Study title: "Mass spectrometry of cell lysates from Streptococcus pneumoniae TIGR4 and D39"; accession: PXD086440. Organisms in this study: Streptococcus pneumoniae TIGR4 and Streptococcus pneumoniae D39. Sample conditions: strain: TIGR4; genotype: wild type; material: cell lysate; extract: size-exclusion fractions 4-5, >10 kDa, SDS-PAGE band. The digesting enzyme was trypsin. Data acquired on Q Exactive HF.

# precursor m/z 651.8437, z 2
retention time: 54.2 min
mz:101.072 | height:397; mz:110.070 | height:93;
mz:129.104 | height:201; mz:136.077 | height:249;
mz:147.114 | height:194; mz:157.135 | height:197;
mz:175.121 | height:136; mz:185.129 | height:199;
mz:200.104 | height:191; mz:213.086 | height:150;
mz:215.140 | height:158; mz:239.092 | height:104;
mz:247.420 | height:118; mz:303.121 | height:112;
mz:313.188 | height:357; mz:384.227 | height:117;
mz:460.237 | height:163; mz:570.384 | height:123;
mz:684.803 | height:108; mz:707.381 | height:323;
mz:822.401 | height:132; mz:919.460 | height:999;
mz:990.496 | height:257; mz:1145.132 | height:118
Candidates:
- LAQAPDFSQVAR (0.99)
Modified residues: none
Theoretical neutral mass: 1301.6728 Da
Mass error: +0.0 ppm
Cleavages seen: 6 of 11
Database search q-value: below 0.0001
From protein: 3'-5' exonuclease DinG (dinG, A0A0H2ZQF3)
Species: Streptococcus pneumoniae
Stretches of unproven order: L1-A2, F7-A11
Labelled peaks: {"175.121": "y1", "707.381": "y6", "822.401": "y7", "919.460": "y8", "460.237": "y8++", "990.496": "y9", "185.129": "b2", "313.188": "b3", "384.227": "b4", "157.135": "a2", "200.104": "int. AQ", "213.086": "int. PD", "101.072": "immonium Q"}